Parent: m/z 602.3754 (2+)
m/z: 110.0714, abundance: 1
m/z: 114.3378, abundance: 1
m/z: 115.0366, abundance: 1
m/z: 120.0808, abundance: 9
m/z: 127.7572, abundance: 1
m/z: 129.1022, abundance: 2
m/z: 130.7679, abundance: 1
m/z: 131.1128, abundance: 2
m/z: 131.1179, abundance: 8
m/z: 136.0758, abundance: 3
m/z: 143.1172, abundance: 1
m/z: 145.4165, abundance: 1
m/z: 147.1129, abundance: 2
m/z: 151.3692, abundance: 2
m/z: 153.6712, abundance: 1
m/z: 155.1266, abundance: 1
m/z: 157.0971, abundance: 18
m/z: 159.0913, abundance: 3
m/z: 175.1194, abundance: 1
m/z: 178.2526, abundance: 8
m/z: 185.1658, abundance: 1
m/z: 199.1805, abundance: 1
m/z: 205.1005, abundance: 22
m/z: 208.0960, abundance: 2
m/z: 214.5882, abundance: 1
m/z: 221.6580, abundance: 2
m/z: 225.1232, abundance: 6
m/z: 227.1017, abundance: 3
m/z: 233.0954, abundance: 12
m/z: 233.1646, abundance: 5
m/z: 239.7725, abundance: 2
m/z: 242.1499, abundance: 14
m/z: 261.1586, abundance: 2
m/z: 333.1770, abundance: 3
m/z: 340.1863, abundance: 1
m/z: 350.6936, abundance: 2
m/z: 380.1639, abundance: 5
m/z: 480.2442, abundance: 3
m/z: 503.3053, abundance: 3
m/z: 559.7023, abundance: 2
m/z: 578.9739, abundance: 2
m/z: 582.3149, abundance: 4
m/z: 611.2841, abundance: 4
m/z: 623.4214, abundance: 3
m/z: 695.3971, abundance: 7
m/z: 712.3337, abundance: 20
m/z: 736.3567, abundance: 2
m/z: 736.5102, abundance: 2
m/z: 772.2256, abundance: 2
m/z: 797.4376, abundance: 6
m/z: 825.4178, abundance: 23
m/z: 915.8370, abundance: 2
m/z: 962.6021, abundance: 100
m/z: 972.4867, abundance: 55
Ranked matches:
- IQPEILELIK[Label:13C(6)15N(2)] (long shot, 35%)
Precursor neutral mass: 1202.736 Da
Explained peaks:
155.1266: y1
623.4214: y5
736.5102: y6
962.6021: y8
242.1499: b2
225.1232: b2-NH3
340.1863: int. PEI
582.3149: int. PEILE
695.3971: int. PEILEL

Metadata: Taxon: Homo sapiens. Sample conditions: strain: Jurkat T cells with heavy-labelled Raji B cells; material: PD-1-OST affinity-purified complexes from cell lysate; extract: Strep-Tactin affinity purification. Digested with trypsin. Note that the instrument was Orbitrap Fusion Lumos. The peak lists were processed by MaxQuant, which moves fragments of known charge to their 1+ m/z.